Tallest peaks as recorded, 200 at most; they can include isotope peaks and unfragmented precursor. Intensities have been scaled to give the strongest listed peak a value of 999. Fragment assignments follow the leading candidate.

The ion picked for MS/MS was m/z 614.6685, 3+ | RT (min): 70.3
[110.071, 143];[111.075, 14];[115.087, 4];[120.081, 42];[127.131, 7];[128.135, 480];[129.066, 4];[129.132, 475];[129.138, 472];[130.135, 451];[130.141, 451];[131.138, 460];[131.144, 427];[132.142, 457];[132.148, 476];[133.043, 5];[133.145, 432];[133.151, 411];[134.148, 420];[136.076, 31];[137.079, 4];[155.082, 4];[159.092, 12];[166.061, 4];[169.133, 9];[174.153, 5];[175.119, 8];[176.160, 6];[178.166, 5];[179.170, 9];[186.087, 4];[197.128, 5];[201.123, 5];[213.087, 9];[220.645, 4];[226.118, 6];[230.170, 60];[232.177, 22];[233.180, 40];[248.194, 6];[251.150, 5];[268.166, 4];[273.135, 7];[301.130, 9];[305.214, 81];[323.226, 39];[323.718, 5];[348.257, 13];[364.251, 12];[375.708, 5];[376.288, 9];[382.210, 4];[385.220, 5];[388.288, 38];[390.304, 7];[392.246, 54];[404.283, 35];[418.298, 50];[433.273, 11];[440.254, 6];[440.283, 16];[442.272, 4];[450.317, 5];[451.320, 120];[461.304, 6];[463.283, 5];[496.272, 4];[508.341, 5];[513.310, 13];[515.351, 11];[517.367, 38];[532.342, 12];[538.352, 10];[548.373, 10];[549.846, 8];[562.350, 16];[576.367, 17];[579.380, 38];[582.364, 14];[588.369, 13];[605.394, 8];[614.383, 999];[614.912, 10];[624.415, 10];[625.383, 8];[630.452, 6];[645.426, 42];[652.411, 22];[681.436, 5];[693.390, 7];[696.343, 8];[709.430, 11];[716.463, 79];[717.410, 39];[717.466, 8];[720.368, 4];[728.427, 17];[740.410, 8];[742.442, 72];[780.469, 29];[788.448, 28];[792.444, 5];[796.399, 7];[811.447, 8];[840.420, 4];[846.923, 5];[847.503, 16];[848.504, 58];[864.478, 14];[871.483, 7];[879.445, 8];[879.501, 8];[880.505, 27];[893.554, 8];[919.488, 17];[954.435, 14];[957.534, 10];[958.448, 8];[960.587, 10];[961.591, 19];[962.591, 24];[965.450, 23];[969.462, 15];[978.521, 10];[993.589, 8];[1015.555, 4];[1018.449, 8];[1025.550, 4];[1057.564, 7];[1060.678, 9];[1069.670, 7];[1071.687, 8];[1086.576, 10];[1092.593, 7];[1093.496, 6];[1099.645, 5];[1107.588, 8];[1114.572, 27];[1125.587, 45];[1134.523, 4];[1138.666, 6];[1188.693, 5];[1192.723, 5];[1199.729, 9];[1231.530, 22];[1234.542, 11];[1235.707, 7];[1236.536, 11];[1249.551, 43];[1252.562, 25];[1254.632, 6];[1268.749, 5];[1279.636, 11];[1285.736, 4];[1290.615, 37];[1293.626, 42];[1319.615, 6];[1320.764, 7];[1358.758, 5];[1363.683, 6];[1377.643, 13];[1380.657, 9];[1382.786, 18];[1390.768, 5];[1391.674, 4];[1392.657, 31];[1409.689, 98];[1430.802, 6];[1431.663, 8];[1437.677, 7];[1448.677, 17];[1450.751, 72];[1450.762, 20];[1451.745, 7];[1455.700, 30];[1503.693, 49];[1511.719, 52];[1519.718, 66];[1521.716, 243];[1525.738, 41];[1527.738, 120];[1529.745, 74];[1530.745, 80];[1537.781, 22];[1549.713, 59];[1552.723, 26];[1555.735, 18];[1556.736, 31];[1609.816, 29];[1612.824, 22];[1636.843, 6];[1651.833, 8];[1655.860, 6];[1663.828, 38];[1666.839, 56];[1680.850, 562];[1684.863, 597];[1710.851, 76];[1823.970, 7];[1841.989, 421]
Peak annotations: 451.320: y1+, 728.427: y3+, 879.445: y4+, 978.521: y5+, 1125.587: y6+, 1254.632: y7+, 1450.751: y9+, 392.246: b1+, 588.369: b3+, 717.410: b4+, 864.478: b5+, 1114.572: b7+, 1391.674: b9+, 364.251: a1+, 461.304: a2+, 1086.576: a7+, 1363.683: a9+, 1841.989: precursor+, 120.081: F immonium, 136.076: Y immonium, 305.214: whole tag, 127.131: reporter ion, 128.135: reporter ion, 129.132: reporter ion, 129.138: reporter ion, 130.135: reporter ion, 130.141: reporter ion, 131.138: reporter ion, 131.144: reporter ion, 132.142: reporter ion, 132.148: reporter ion, 133.145: reporter ion, 133.151: reporter ion, 134.148: reporter ion, 137.079: Y immonium isotope, 1451.745: y9+ isotope
Proposed peptide: (tmtpro)-SPVEFVEYNK(tmtpro) with a sodium ion in place of a proton (+21.982 Da); the site is not settled (weak)

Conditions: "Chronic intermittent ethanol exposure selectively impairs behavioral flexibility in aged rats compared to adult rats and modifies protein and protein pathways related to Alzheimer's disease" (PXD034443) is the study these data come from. The specimen is from Rattus norvegicus. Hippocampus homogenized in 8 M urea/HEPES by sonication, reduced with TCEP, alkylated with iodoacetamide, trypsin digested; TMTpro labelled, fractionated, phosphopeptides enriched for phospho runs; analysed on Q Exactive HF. Conditions of this sample: material: hippocampus; time: aged (70 weeks old at start); tmt mix: ethanol gavage and water gavage rats; fraction: 2. Protein cleavage by trypsin. The data come from Q Exactive HF.